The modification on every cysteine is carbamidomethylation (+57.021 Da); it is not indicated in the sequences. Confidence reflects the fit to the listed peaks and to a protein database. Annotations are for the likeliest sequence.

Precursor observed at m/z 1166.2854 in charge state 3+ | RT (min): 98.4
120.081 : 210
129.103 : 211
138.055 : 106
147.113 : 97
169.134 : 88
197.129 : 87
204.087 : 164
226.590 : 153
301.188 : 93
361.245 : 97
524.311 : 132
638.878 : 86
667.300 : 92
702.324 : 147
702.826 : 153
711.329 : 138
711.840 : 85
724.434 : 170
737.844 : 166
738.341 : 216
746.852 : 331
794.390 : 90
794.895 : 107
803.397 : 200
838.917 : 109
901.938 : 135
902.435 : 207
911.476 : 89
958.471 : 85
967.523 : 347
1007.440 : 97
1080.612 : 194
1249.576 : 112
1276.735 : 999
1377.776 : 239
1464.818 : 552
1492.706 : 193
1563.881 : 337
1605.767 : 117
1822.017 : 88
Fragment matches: [(147.113, "y1+ +K"), (361.245, "y3+ +TL"), (524.311, "y4+ +Y"), (724.434, "y6+ +SL"), (967.523, "y8+ +GW"), (1080.612, "y9+ +I"), (1276.735, "y11+ +PV"), (638.878, "y11++"), (1377.776, "y12+ +T"), (1464.818, "y13+ +S"), (1563.881, "y14+ +V"), (1007.440, "b10+"), (1249.576, "b12+ +LE"), (711.329, "b14++ +TA"), (1492.706, "b15+ +A"), (746.852, "b15++"), (1605.767, "b16+ +I"), (803.397, "b16++"), (838.917, "b17++ +A"), (129.103, "y1-H2O+"), (667.300, "b13-NH3++"), (702.324, "b14-H2O++"), (702.826, "b14-NH3++"), (737.844, "b15-H2O++"), (738.341, "b15-NH3++"), (794.390, "b16-H2O++"), (901.938, "b19-H2O++"), (902.435, "b19-NH3++"), (958.471, "b20-H2O++"), (169.134, "internal PV-CO"), (197.129, "internal PV"), (120.081, "immonium F"), (794.895, "b16-H2O++ M+1")]
Candidates, best first: {"AKDNTDTGGFLETAAIAGSLVSTPVIGWSLYTLK": "good"}
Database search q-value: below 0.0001 | Observed mass: 3495.834 Da

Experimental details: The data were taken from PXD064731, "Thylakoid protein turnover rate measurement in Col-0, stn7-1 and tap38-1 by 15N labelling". The biological material was derived from Arabidopsis thaliana. Experimental condition: strain: Col-0; genotype: wild type; treatment: 15N metabolic labelling. The protease used was trypsin. Instrument: Orbitrap Exploris 240; fragmentation: HCD.